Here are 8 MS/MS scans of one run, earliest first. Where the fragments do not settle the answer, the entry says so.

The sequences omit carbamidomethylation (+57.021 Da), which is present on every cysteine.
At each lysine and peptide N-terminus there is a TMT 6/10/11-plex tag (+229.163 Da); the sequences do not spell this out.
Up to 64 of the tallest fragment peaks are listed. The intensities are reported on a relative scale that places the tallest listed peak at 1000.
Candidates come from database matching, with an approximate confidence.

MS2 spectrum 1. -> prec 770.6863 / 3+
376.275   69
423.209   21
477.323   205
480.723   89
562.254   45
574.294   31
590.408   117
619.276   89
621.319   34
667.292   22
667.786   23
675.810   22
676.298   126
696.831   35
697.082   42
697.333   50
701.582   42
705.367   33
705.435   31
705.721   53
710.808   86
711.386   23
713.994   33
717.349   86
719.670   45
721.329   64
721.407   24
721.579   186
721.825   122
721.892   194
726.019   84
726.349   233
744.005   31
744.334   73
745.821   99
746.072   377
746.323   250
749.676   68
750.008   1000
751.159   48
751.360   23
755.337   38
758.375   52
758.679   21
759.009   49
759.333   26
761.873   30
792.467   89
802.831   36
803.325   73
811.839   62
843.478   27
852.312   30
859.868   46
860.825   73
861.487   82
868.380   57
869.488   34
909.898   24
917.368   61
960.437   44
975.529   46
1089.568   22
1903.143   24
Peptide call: NYNHSDYNNS(ph)SDITK (0.98)
Annotated peaks:
376.275 → y1
477.323 → y2
590.408 → y3
705.435 → y4
792.467 → y5
675.810 → y9^2+
621.319 → b3
758.375 → b4
423.209 → b5^2+
960.437 → b6
480.723 → b6^2+
562.254 → b7^2+
619.276 → b8^2+
676.298 → b9^2+
860.825 → b12^2+
917.368 → b13^2+
861.487 → y6-98
975.529 → y7-98
1089.568 → y8-98
667.292 → b9-18^2+
667.786 → b9-17^2+
710.808 → b10-98^2+
811.839 → b12-98^2+
852.312 → b12-17^2+
868.380 → b13-98^2+

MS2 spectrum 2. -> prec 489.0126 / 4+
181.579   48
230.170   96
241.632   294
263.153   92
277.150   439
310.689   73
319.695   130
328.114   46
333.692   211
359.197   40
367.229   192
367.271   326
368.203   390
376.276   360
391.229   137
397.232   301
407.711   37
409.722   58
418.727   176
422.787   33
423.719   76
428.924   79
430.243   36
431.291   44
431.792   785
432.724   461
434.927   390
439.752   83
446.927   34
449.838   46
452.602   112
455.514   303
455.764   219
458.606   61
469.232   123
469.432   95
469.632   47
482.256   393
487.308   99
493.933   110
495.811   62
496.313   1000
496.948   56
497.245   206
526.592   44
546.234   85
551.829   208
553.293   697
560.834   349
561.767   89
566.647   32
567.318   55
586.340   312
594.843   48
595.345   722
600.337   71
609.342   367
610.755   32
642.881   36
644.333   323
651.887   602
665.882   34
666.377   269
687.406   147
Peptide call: HDALS(ph)EEEKK (0.99)
Annotated peaks:
376.276 → y1
367.271 → y2^2+
431.792 → y3^2+
496.313 → y4^2+
560.834 → y5^2+
644.333 → y6^2+
367.229 → b1
482.256 → b2
241.632 → b2^2+
553.293 → b3
277.150 → b3^2+
666.377 → b4
333.692 → b4^2+
546.234 → b7^2+
610.755 → b8^2+
526.592 → b9^3+
422.787 → y3-18^2+
487.308 → y4-18^2+
551.829 → y5-18^2+
595.345 → y6-98^2+
651.887 → y7-98^2+
687.406 → y8-98^2+
368.203 → b5-98^2+
432.724 → b6-98^2+
497.245 → b7-98^2+
561.767 → b8-98^2+
230.170 → cleaved tag

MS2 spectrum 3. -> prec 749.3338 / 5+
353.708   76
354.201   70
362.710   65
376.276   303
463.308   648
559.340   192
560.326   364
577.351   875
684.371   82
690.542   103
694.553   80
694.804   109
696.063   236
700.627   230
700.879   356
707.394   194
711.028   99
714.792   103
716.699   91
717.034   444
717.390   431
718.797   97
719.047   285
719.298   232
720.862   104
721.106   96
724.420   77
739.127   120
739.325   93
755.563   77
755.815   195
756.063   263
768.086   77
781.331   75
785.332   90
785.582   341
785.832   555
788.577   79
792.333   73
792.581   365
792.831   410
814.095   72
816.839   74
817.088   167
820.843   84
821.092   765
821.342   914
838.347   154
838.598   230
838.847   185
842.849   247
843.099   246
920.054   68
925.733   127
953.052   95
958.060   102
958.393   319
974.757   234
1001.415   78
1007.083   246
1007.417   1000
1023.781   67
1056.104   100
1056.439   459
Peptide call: EHNINTNQTHNNNNNHPHS(ph)DDDFFNSK (0.45); EHNINT(ph)NQTHNNNNNHPHSDDDFFNSK (0.30); EHNINTNQT(ph)HNNNNNHPHSDDDFFNSK (0.15)
Annotated peaks for the first candidate:
376.276 → y1
463.308 → y2
577.351 → y3
724.420 → y4
362.710 → y4^2+
821.342 → y18^3+
1007.417 → y23^3+
958.060 → b22^3+
1007.083 → b23^3+
1056.104 → b24^3+
559.340 → y3-18
560.326 → y3-17
707.394 → y4-17
353.708 → y4-18^2+
354.201 → y4-17^2+
958.393 → b22^3+ iso1

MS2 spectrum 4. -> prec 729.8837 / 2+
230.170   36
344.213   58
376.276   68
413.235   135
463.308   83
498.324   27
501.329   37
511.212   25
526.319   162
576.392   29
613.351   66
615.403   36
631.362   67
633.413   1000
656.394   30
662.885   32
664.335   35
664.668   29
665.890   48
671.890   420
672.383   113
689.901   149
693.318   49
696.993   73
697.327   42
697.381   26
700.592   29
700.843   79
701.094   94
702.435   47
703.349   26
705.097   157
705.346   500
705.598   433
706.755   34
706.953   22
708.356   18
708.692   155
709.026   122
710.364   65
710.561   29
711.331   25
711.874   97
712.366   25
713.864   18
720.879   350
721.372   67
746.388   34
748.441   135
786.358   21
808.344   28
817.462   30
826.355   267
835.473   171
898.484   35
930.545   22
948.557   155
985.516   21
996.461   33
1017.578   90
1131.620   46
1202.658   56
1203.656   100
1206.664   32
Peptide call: LNS(ph)DSGLSK (0.60); LNDSS(ph)GLSK (0.10); anything else (0.30)
Annotated peaks for the first candidate:
376.276 → y1
463.308 → y2
576.392 → y3
633.413 → y4
835.473 → y6
826.355 → b5
996.461 → b7
615.403 → y4-18
702.435 → y5-18
817.462 → y6-18
526.319 → b3-98
808.344 → b5-18
898.484 → b7-98
985.516 → b8-98
720.879 → p-18^2+
721.372 → p-17^2+
230.170 → cleaved tag

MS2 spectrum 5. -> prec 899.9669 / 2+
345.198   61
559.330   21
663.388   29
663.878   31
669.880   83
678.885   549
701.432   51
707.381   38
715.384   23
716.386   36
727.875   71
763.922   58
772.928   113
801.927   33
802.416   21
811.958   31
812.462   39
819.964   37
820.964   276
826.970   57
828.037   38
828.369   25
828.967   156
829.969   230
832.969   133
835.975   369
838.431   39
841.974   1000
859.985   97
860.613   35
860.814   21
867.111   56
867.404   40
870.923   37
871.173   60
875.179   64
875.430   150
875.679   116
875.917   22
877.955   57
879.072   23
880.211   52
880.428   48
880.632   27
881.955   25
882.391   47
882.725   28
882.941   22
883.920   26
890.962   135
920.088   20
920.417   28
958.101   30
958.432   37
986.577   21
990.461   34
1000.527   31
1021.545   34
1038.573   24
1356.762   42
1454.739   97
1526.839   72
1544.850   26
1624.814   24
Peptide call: DTLSS(ph)REIQTAIR (0.50); DTLS(ph)SREIQTAIR (0.45)
Annotated peaks for the first candidate:
701.432 → y6
986.577 → y8
1454.739 → y12
727.875 → y12^2+
345.198 → b1
559.330 → b3
1624.814 → b12
812.462 → y7-18
1356.762 → y12-98
678.885 → y12-98^2+
715.384 → b5-98
1000.527 → b7-98
707.381 → b11-98^2+
1526.839 → b12-98
763.922 → b12-98^2+
890.962 → p-18^2+

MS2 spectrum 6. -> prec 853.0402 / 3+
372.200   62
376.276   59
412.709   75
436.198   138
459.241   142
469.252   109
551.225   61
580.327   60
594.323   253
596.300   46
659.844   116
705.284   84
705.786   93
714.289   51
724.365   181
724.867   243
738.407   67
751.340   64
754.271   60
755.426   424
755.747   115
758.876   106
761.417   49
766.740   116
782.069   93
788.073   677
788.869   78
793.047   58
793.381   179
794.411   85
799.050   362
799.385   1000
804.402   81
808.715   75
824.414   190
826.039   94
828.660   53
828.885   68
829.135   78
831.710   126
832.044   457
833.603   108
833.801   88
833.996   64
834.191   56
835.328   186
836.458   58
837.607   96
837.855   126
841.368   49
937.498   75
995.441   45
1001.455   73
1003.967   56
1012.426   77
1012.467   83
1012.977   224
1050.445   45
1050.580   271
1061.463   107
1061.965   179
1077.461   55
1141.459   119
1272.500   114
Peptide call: NDHIDLLHMES(ph)QTYDNM(ox)R (0.85); NDHIDLLHMESQT(ph)YDNM(ox)R (0.10)
Annotated peaks for the first candidate:
436.198 → y3
551.225 → y4
714.289 → y5
754.271 → y11^2+
459.241 → b2
596.300 → b3
824.414 → b5
412.709 → b5^2+
937.498 → b6
469.252 → b6^2+
1050.580 → b7
594.323 → b8^2+
659.844 → b9^2+
724.365 → b10^2+
1061.463 → b15^2+
372.200 → y3-64
751.340 → y6-64
1012.426 → y8-98
1141.459 → y9-98
1272.500 → y10-98
705.284 → y11-98^2+
758.876 → b11-98^2+
995.441 → b14-17^2+
1012.467 → b15-98^2+
831.710 → p-64^3+
705.786 → y11-98^2+ iso1
724.867 → b10^2+ iso1
1061.965 → b15^2+ iso1

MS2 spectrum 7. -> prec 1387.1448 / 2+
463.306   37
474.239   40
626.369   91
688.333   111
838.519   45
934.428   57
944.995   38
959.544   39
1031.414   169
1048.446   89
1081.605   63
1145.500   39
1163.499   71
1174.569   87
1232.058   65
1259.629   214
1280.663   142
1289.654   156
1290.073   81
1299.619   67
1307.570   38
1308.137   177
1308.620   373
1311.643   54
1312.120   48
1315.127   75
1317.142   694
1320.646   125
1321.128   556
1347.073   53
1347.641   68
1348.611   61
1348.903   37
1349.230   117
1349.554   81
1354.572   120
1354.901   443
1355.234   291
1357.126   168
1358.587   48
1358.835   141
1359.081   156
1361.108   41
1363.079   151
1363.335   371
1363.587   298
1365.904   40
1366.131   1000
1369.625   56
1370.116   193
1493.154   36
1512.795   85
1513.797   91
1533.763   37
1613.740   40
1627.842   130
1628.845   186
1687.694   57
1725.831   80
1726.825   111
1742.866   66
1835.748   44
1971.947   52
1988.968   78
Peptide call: EDVDYT(ph)NDYYNIQLNNNK (0.90)
Annotated peaks:
959.544 → y6
1512.795 → y10
474.239 → b2
688.333 → b4
934.428 → b6-98
1163.499 → b8-98
1513.797 → y10 iso1

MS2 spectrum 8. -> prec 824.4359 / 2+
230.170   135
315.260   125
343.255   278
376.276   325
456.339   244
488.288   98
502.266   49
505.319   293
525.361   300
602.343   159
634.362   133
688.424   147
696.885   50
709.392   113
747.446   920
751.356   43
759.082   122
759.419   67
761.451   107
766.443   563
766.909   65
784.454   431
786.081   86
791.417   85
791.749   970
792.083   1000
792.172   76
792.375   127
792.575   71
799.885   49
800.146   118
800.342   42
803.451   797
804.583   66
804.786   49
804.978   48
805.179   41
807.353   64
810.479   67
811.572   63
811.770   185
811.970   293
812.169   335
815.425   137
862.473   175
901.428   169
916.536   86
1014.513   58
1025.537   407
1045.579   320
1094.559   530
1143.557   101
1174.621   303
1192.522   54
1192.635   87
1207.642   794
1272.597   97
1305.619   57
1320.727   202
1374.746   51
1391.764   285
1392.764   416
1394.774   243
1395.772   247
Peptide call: IIS(ph)YDLEEK (0.99)
Annotated peaks:
376.276 → y1
505.319 → y2
634.362 → y3
747.446 → y4
862.473 → y5
1025.537 → y6
1305.619 → y8
343.255 → b1
456.339 → b2
901.428 → b5
1014.513 → b6
1143.557 → b7
1272.597 → b8
488.288 → y2-17
1094.559 → y7-98
1207.642 → y8-98
525.361 → b3-98
688.424 → b4-98
803.451 → b5-98
916.536 → b6-98
1045.579 → b7-98
1174.621 → b8-98
315.260 → a1
815.425 → p-18^2+
230.170 → cleaved tag

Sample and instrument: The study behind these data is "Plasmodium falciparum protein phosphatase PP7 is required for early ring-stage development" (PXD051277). Organism: Plasmodium falciparum 3D7. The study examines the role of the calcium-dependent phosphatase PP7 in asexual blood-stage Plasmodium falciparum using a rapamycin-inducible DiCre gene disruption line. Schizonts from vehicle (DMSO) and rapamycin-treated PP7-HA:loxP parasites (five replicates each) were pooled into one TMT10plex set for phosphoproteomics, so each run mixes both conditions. The sample: strain: 3D7 DiCre PP7-HA:loxP; material: schizonts (saponin-lysed parasite pellet); medium: RPMI 1640 with Albumax II in human erythrocytes; extract: SMOAC phosphopeptide enrichment, basic reversed-phase fractionation; tmt channels: vehicle (DMSO) vs rapamycin-induced PP7 disruption, 5 each; fraction: fraction 4. Peptides were produced with trypsin as the protease. Fragmentation was carried out by CID, with Orbitrap Eclipse as the instrument.